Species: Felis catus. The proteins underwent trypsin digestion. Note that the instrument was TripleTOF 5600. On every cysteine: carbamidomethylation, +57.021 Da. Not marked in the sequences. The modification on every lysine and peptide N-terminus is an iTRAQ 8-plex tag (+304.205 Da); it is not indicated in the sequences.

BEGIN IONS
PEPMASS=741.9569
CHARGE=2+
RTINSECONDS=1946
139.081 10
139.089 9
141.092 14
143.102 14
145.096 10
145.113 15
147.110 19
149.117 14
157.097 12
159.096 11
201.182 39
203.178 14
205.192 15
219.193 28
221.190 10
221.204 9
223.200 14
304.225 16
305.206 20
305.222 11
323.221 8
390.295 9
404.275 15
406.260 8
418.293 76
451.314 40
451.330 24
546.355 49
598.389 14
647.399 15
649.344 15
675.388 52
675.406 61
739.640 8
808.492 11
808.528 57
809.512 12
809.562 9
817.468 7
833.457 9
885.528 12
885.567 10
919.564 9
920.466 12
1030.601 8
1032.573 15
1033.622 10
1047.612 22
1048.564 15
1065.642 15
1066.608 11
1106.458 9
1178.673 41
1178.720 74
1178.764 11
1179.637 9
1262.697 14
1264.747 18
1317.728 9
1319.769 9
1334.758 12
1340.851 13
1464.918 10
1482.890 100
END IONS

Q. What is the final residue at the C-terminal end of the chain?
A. Lysine, symbol K.

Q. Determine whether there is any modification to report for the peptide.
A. No modification to report.

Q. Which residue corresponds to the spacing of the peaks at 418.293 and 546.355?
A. Subtraction gives 128.062, which matches the residue mass of glutamine (Q) (128.059).

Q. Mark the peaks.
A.
  451.314 y1
  598.389 y2
  808.528 y4
  1065.642 y6
  418.293 b1
  546.355 b2
  675.406 b3
  885.528 b5
  919.564 y5-H2O
  1047.612 y6-H2O
  390.295 a1
  647.399 a3

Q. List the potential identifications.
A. IQEPLFK (90%)

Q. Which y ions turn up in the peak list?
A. y1, y2, y4 and y6.